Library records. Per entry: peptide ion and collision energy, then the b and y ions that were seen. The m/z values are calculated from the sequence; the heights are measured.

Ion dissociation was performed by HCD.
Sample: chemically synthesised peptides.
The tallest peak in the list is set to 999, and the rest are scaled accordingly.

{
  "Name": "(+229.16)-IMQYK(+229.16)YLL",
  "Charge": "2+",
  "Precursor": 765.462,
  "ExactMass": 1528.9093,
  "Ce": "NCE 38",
  "m_z": [245.19, 343.25, 474.29, 561.84, 602.35, 643.37, 699.91, 928.57, 1056.63, 1187.67],
  "ab": [40, 919, 380, 809, 509, 999, 589, 220, 260, 460],
  "annotation": ["y2+", "b1+", "b2+", "b5++", "b3+", "b6++", "b7++", "y5+", "y6+", "y7+"]
}

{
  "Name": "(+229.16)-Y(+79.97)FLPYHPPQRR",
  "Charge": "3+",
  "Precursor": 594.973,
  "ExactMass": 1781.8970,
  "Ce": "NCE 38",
  "m_z": [175.12, 278.67, 327.20, 331.22, 395.73, 459.28, 473.20, 477.26, 525.78, 556.33, 565.77, 582.33, 620.27, 653.38, 655.86, 733.35, 790.44, 804.90, 830.41, 953.51, 993.47, 1050.56, 1130.53],
  "ab": [609, 100, 999, 30, 140, 30, 130, 20, 280, 180, 90, 20, 280, 639, 30, 849, 40, 70, 50, 20, 440, 30, 70],
  "annotation": ["y1+", "y4++", "y5++", "y2+", "y6++", "y3+", "b1+", "y7++", "y8++", "y4+", "b6++", "y9++", "b2+", "y5+", "y10++", "b3+", "y6+", "b10++", "b4+", "y7+", "b5+", "y8+", "b6+"]
}

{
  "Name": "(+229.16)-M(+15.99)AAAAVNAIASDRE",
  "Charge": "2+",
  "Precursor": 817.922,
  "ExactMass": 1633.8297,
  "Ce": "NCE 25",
  "m_z": [304.16, 377.21, 519.28, 744.40],
  "ab": [999, 400, 200, 200],
  "annotation": ["y2+", "b1+", "b3+", "b13++"]
}

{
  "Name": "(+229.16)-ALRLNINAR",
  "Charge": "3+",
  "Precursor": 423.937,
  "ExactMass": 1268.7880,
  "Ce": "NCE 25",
  "m_z": [175.12, 237.15, 246.16, 285.70, 301.21, 350.71, 360.20, 399.26, 414.29, 455.81, 473.28, 485.30, 512.83, 548.35, 587.33, 700.41],
  "ab": [649, 40, 130, 470, 180, 40, 529, 280, 250, 240, 330, 110, 929, 999, 370, 300],
  "annotation": ["y1+", "y4++", "y2+", "b3++", "b1+", "y6++", "y3+", "b5++", "b2+", "b6++", "y4+", "y8++", "b7++", "b8++", "y5+", "y6+"]
}

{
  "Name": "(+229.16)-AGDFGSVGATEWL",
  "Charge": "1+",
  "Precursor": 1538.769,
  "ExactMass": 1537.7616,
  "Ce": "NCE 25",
  "m_z": [301.21, 358.23, 473.26, 620.32, 677.35, 764.38, 863.45, 920.47, 991.50, 1066.52, 1092.55, 1221.59, 1238.57, 1407.67],
  "ab": [80, 30, 739, 180, 170, 400, 749, 300, 619, 60, 330, 999, 40, 589],
  "annotation": ["b1+", "b2+", "b3+", "b4+", "b5+", "b6+", "b7+", "b8+", "b9+", "y10+", "b10+", "b11+", "y12+", "b12+"]
}